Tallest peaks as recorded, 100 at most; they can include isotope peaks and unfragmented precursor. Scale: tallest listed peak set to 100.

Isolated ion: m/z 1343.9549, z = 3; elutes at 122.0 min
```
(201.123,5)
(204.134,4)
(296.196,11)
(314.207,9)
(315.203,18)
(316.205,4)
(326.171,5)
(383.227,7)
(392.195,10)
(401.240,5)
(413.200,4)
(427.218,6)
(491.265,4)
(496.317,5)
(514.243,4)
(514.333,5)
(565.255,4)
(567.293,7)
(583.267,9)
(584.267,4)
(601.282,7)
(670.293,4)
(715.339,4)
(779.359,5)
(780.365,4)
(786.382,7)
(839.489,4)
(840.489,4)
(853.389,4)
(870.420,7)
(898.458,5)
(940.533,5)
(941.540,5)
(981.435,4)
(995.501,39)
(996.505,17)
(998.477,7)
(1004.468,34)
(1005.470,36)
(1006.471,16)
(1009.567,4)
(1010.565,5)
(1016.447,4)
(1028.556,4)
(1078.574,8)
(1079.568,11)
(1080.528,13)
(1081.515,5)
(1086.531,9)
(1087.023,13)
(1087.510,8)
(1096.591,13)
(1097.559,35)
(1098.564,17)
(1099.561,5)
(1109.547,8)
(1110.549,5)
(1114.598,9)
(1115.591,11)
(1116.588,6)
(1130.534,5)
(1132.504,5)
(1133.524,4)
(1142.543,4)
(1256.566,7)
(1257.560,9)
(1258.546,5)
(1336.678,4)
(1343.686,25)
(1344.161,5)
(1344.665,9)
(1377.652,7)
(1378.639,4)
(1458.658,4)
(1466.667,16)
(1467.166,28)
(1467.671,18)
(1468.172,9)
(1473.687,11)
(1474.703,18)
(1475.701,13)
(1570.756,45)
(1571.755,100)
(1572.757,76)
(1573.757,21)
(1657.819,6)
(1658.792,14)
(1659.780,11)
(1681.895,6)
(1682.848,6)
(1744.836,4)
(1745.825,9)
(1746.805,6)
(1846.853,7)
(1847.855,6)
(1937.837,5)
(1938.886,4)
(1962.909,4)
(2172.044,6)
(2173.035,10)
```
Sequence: GDVNWQAVQVPPGQTYAWDDNSTYVQNPPYFVGMGK as its M+1 isotope [0.55]; or GDVNWQAVQVPPGQTYAWDDDSTYVQNPPYFVGMGK [0.35]
Peak identities under the best match: 204.134 (y2); 392.195 (y4); 491.265 (y5); 853.389 (b8-NH3); 870.420 (b8); 898.458 (y8); 981.435 (b9-NH3); 995.501 (y9); 996.505 (y9 isotope); 998.477 (b9); 1016.447 (y18++); 1080.528 (b10-NH3); 1109.547 (y10); 1110.549 (y10 isotope); 1336.678 (y12); 1466.667 (y26++); 1467.166 (y26++ isotope); 1467.671 (y26++ 2nd isotope); 1468.172 (y26++ 3rd isotope)
Likely co-fragmented peptide: ISLLSPLDTSSPPPFQPQSFDDPAK (2+), giving 201.123 (b2); 314.207 (b3); 315.203 (y3); 779.359 (y7); 839.489 (b8); 940.533 (b9); 1004.468 (y9); 1114.598 (b11); 1570.756 (y14)

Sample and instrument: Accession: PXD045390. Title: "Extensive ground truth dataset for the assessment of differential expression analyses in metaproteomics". Digest: trypsin. Spectra were acquired by HCD fragmentation; the instrument was Orbitrap Exploris 480.